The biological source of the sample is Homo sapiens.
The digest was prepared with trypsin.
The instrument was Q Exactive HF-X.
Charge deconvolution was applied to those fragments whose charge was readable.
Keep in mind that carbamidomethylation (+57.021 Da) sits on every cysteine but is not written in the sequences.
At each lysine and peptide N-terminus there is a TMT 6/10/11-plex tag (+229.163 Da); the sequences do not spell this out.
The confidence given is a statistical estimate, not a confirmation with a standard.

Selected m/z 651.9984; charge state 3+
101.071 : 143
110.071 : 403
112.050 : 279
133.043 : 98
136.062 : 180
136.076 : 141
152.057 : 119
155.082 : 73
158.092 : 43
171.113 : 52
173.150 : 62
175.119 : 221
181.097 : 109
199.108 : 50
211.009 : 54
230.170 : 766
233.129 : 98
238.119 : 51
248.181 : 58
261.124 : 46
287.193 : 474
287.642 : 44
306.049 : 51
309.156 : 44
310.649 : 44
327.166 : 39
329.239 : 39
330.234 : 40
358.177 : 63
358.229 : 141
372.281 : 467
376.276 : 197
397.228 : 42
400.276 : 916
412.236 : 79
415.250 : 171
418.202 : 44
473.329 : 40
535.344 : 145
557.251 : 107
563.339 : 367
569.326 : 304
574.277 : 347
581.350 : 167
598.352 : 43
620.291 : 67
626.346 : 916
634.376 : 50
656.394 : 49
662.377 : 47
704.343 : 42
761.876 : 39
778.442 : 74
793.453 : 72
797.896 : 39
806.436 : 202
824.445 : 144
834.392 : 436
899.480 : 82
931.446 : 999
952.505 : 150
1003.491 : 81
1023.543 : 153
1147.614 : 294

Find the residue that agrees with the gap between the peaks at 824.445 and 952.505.
A gap of 128.060 fits glutamine (Q), residue mass 128.059.

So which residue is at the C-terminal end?
R, that is, arginine.

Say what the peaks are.
101.071 imm. Q; 136.076 imm. Y; 155.082 GP internal; 158.092 y(1)-NH3; 171.113 PT-CO internal; 175.119 y(1); 181.097 PT-H2O internal; 199.108 PT internal; 230.170 tag ion; 233.129 PY-CO internal; 261.124 PY internal; 287.642 y(5)^2+; 309.156 PGGP internal; 327.166 PTQ internal; 330.234 a(1); 358.177 PPY internal; 358.229 b(1); 415.250 b(2); 557.251 y(5)-NH3; 569.326 b(4); 574.277 y(5); 598.352 a(5); 626.346 b(5); 806.436 b(7)-H2O; 824.445 b(7); 834.392 y(7); 931.446 y(8); 952.505 b(8); 1023.543 b(9)

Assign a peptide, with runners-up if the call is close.
QGPGGPTQAPPYPGMNR [99%]

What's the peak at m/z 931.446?
m/z: 931.446 | Ion: y(8) | Description: the last 8 residues (PPYPGMNR), charge 1+

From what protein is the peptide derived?
AT-rich interactive domain-containing protein 1B (ARID1B, Q8NFD5), residues 1549 to 1565.

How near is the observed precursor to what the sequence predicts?
Computed m/z 651.9983, giving +0.2 ppm error.

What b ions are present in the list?
b1, b2, b4, b5, b7, b8 and b9.